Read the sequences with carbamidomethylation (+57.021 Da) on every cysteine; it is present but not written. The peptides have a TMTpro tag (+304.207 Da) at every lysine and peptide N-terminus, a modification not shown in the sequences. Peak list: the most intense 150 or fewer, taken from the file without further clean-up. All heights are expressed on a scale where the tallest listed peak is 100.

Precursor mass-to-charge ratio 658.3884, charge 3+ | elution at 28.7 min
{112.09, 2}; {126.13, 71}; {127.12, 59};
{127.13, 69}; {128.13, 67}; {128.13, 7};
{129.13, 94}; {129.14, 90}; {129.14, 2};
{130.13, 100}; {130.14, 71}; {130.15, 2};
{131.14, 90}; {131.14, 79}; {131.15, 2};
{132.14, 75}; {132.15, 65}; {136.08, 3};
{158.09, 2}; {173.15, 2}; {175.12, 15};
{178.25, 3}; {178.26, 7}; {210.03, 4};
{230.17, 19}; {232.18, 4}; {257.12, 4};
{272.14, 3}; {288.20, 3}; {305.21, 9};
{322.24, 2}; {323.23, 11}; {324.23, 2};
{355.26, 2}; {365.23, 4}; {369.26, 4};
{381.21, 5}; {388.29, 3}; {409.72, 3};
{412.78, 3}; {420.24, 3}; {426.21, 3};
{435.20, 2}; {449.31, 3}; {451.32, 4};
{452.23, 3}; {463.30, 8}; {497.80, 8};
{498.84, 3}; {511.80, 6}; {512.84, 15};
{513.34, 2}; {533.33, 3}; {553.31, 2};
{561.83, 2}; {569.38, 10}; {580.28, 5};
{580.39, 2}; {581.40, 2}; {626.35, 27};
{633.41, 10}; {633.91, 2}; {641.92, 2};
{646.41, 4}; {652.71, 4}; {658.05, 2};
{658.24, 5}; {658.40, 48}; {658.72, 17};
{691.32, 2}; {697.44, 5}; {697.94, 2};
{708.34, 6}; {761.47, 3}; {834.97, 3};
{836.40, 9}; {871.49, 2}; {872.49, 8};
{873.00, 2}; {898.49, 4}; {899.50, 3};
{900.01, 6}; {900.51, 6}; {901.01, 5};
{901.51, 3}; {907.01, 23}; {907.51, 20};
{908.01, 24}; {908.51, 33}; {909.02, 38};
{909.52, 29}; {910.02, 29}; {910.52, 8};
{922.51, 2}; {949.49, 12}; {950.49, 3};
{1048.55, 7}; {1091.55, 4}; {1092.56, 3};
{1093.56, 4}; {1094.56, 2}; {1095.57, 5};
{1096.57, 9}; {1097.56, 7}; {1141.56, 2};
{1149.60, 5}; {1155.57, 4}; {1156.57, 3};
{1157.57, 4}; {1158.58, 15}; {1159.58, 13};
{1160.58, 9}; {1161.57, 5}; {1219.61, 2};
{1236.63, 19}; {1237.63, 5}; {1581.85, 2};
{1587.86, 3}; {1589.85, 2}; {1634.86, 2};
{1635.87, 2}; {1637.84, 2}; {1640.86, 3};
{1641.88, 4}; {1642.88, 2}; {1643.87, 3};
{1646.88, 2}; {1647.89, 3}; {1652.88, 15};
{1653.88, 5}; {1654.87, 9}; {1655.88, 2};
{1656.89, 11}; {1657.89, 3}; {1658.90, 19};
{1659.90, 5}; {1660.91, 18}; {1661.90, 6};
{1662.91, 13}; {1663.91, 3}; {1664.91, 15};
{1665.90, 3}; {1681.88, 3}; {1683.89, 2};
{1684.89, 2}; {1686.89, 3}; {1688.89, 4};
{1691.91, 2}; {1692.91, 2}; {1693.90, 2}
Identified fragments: 175.12 = y1; 452.23 = y3; 580.28 = y4; 708.34 = y5; 836.40 = y6; 949.49 = y7; 1048.55 = y8; 1149.60 = y9; 1236.63 = y10; 369.26 = b1^2; 412.78 = b2^2; 463.30 = b3^2; 512.84 = b4^2; 569.38 = b5^2; 633.41 = b6^2; 697.44 = b7^2; 761.47 = b8^2; 158.09 = y1-NH3; 272.14 = y2-NH3; 435.20 = y3-NH3; 691.32 = y5-NH3; 1219.61 = y10-NH3; 652.71 = parent-NH3^3; 112.09 = R-NH3 immonium; 136.08 = Y immonium; 305.21 = intact tag; 126.13 = tag reporter; 127.12 = tag reporter; 127.13 = tag reporter; 128.13 = tag reporter; 128.13 = tag reporter; 129.13 = tag reporter; 129.14 = tag reporter; 129.14 = tag reporter; 130.13 = tag reporter; 130.14 = tag reporter; 130.15 = tag reporter; 131.14 = tag reporter; 131.14 = tag reporter; 131.15 = tag reporter; 132.14 = tag reporter; 132.15 = tag reporter; 513.34 = b4^2 13C; 633.91 = b6^2 13C; 697.94 = b7^2 13C; 950.49 = y7 13C; 1237.63 = y10 13C
Proposed peptide: KSTVLQQQYNR - 99%
PTMs: only the fixed ones | Chemical formula: C74[13C]14H147N21[15N]4O25 | Matched intensity: 60% | Backbone bonds with an ion: 9 of 10 | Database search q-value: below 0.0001

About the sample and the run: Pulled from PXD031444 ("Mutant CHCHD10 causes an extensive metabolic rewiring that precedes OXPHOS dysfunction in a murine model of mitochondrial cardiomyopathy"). The sample is from Mus musculus. Recorded for this sample: material: heart. The protein sample was treated with trypsin for digestion. Instrument = Orbitrap Fusion Lumos; fragmentation = HCD.